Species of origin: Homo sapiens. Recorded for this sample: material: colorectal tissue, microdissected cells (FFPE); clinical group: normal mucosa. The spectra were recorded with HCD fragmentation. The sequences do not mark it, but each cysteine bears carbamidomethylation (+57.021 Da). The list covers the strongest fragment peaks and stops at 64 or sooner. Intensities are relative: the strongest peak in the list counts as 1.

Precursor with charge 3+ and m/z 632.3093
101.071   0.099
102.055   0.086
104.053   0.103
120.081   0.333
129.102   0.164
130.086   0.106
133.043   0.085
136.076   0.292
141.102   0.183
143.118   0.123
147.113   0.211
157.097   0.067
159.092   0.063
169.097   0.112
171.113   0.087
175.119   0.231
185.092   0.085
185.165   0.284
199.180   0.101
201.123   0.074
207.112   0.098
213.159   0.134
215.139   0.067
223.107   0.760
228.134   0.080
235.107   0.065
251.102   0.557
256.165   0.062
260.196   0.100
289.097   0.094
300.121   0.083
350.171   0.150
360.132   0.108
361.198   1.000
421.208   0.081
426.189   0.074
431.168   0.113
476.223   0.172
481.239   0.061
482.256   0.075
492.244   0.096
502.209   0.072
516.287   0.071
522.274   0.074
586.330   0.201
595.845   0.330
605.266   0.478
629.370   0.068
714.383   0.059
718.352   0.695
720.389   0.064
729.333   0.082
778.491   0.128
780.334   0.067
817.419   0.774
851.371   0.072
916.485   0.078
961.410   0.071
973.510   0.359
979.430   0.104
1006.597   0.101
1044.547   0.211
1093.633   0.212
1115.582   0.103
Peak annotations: 175.12 y1 +R | 361.20 y2 +W | 476.22 y3 +D | 605.27 y4 +E | 718.35 y5 +I | 817.42 y6 +V | 916.49 y7 +V | 973.51 y8 +G | 1044.55 y9 +A | 1115.58 y10 +A | 251.10 b2 +SY | 350.17 b3 +V | 421.21 b4 +A | 492.24 b5 +A | 780.33 b7 +CQ | 851.37 b8 +A | 979.43 b10 +AG | 961.41 b10-H2O | 223.11 a2 | 129.10 int. GV-CO | 143.12 int. VA-CO | 157.10 int. GV | 171.11 int. VA | 185.17 int. VI-CO | 213.16 int. VI | 228.13 int. AGV | 256.17 int. GVV | 289.10 int. CQ | 360.13 int. ACQ | 431.17 int. AACQ | 101.07 Imm-Q | 102.06 Imm-E | 133.04 Imm-C(cam) | 136.08 Imm-Y | 159.09 Imm-W
Top hit: SYVAACQAAGVVIEDWR
How sure: firm
Also possible: n/a
Elemental formula: C83H127N23O26S
Calculated monoisotopic mass: 1893.9043 Da
Share of listed intensity explained: 70%
Bonds covered: 14 of 16
Protein: IgGFc-binding protein (FCGBP, Q9Y6R7)
Residues the ladder does not order: S1-Y2, C6-Q7